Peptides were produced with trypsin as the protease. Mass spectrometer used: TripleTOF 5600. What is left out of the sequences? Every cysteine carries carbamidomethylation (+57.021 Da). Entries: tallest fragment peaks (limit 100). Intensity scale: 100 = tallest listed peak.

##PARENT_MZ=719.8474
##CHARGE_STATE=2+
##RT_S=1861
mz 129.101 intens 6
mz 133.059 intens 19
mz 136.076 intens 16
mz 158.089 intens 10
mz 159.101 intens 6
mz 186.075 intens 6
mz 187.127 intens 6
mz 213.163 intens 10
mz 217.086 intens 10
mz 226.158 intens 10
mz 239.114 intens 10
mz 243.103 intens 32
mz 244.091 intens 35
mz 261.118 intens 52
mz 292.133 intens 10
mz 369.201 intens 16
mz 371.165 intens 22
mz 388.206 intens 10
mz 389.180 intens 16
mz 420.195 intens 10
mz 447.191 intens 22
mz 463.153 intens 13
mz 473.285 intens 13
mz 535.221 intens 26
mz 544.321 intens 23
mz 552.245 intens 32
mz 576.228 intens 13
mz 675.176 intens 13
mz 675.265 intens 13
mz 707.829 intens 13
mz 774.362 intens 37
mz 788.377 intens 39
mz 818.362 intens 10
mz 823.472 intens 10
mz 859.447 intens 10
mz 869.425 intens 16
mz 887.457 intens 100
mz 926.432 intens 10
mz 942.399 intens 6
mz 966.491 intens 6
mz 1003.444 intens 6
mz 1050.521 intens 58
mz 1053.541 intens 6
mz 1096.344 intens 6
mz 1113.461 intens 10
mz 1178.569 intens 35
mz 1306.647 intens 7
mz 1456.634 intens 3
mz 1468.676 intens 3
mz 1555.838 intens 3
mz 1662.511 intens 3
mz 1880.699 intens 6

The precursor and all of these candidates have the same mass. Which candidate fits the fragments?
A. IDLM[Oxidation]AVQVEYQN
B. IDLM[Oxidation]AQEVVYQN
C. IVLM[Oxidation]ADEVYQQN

The answer is IVLM[Oxidation]ADEVYQQN, option C. Looking at matched b and y ions, we get 4 for A, 4 for B and 13 for C.

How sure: 99%
Fragment ions: 133.059 is y1 | 136.076 is immonium Y | 213.163 is b2 | 244.091 is y2-NH3 | 261.118 is y2 | 292.133 is YQ internal | 389.180 is y3 | 447.191 is LM[Oxidation]AD internal | 463.153 is M[Oxidation]ADE internal | 473.285 is b4 | 535.221 is y4-NH3 | 544.321 is b5 | 552.245 is y4 | 788.377 is b7 | 887.457 is b8 | 1050.521 is b9 | 1113.461 is y9 | 1178.569 is b10 | 1306.647 is b11